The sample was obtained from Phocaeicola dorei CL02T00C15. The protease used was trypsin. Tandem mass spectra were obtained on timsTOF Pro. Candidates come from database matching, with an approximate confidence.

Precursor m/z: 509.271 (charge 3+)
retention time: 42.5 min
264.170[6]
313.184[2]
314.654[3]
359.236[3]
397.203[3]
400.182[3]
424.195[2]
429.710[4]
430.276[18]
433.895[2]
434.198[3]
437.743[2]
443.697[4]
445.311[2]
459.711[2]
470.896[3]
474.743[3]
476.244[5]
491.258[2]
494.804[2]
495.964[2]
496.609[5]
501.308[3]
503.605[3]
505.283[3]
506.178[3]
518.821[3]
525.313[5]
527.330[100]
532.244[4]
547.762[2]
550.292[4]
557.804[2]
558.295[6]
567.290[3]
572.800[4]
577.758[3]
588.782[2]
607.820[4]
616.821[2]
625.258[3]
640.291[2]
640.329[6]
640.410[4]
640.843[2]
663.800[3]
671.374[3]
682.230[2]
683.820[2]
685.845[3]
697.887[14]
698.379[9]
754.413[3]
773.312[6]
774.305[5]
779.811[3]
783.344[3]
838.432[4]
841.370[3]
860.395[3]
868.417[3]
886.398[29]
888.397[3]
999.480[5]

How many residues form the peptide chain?
A total of 14 residues.

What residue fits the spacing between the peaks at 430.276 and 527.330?
The step is 97.054; proline (P) has residue mass 97.053 and matches it.

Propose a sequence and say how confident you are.
MDDKPGELIPAALR (very strong, 99%)

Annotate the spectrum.
359.236 [y3], 430.276 [y4], 527.330 [y5], 264.170 [y5++], 640.410 [y6], 518.821 [y10++], 697.887 [y13++], 773.312 [b7], 886.398 [b8], 443.697 [b8++], 999.480 [b9], 503.605 [precursor-NH3+++]

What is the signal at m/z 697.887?
m/z 697.887 = y13++; the last 13 residues (DDKPGELIPAALR), charge 2+.